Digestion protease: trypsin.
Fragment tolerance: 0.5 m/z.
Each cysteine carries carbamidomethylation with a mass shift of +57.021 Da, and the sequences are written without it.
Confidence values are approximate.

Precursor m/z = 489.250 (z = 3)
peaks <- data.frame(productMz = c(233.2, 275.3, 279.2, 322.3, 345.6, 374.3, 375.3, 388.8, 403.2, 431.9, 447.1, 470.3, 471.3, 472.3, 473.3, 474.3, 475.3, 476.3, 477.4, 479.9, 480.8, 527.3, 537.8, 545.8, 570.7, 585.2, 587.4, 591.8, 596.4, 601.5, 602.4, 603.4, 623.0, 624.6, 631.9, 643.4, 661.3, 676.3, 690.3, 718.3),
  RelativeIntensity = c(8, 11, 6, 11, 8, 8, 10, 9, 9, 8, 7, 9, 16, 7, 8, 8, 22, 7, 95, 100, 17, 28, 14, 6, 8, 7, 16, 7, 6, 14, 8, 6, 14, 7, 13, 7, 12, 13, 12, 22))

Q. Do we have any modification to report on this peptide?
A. None.

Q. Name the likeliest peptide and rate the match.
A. HLLYYDGETVAGK
How sure: 0.99

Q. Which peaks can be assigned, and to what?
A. [(275.3, "y3"), (322.3, "y7-H2O++"), (345.6, "b5++"), (374.3, "y4"), (388.8, "y8++"), (403.2, "b6++"), (431.9, "b7++"), (470.3, "y9++"), (475.3, "y5"), (476.3, "y5 M+1"), (527.3, "b4"), (537.8, "b9-H2O++"), (587.4, "b10-H2O++"), (596.4, "b10++"), (623.0, "b11-H2O++"), (631.9, "b11++"), (643.4, "y7-H2O"), (661.3, "y7"), (690.3, "b5")]

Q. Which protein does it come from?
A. Vacuolar protein sorting-associated protein 26B (A0A8W8NGI4), residues 37 to 49; number of other genes with the same peptide: 3.

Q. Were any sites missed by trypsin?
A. Zero missed sites.

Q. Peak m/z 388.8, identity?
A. The peak at m/z 388.8 is the ion y8++, which here means the last 8 residues (DGETVAGK), charge 2+.